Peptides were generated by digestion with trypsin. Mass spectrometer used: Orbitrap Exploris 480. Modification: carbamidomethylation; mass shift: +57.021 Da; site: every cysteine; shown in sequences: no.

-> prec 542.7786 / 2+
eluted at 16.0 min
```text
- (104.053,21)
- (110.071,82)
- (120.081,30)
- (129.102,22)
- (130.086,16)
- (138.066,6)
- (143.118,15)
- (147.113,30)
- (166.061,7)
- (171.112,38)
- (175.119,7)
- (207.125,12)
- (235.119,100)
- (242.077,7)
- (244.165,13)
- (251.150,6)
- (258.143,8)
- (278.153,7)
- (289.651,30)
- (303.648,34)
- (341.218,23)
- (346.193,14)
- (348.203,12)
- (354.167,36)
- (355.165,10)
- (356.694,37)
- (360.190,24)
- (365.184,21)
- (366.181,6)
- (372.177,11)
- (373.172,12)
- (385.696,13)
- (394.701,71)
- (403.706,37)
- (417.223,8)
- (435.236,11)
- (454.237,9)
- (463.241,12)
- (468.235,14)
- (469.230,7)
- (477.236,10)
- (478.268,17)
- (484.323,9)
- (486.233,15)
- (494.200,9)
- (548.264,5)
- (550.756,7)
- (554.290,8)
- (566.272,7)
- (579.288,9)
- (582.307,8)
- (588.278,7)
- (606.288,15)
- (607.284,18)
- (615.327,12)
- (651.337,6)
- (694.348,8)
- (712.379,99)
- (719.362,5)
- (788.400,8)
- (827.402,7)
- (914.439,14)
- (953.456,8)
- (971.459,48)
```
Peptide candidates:
- LGSDPHISMK, 0.99
Modified residues: none; Error: +4.0 ppm; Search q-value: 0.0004; Termini: one end was not made by the enzyme
Peak annotations: {"imm(M)": 104.05, "imm(H)": 110.07, "y1-H2O": 129.10, "y1-NH3": 130.09, "a2": 143.12, "y1": 147.11, "b2": 171.11, "PH-CO internal": 207.13, "PH internal": 235.12, "HI internal": 251.15, "b3": 258.14, "y2": 278.15, "PHI internal": 348.20, "y6 2+": 356.69, "y3": 365.18, "b4": 373.17, "PHIS internal": 435.24, "y4": 478.27, "y9 2+": 486.23, "PHISM internal": 566.27, "a6": 579.29, "b6": 607.28, "y5": 615.33, "y6": 712.38, "y7": 827.40, "y8": 914.44, "y9-H2O": 953.46, "y9": 971.46}